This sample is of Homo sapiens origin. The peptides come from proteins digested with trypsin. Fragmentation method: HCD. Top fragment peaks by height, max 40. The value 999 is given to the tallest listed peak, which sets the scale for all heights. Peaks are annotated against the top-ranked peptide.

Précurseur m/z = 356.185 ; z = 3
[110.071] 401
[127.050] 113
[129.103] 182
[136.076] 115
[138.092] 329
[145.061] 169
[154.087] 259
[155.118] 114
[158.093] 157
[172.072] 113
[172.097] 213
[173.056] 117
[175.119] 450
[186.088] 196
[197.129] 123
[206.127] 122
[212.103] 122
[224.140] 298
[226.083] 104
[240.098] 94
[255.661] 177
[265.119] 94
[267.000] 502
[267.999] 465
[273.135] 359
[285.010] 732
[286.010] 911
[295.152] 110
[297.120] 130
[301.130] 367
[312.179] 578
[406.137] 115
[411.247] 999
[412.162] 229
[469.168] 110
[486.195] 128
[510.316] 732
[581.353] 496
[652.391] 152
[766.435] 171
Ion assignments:
| m/z | ion |
|---|---|
| 175.119 | y1 |
| 312.179 | y2 |
| 411.247 | y3 |
| 206.127 | y3²⁺ |
| 510.316 | y4 |
| 255.661 | y4²⁺ |
| 581.353 | y5 |
| 652.391 | y6 |
| 766.435 | y7 |
| 173.056 | b2 |
| 486.195 | b5 |
| 158.093 | y1-NH3 |
| 295.152 | y2-NH3 |
| 469.168 | b5-NH3 |
| 145.061 | a2 |
| 186.088 | int(GQ) |
| 110.071 | immonium H |
Rank 1: N(deam)GQNAAVVHR
Chance of being right: 90%
Other contenders: NGQ(deam)NAAVVHR, probability 5%
The site of the modification is ambiguous.
PTMs: deamidation on N1
Formula: C43H71N17O15
Calculated mass: 1065.5316 Da
Share of listed intensity explained: 46%
Source protein: Torsin-1A-interacting protein 1 (TOR1AIP1, Q5JTV8)
Species: Homo sapiens
Residues the ladder does not order: N1-G2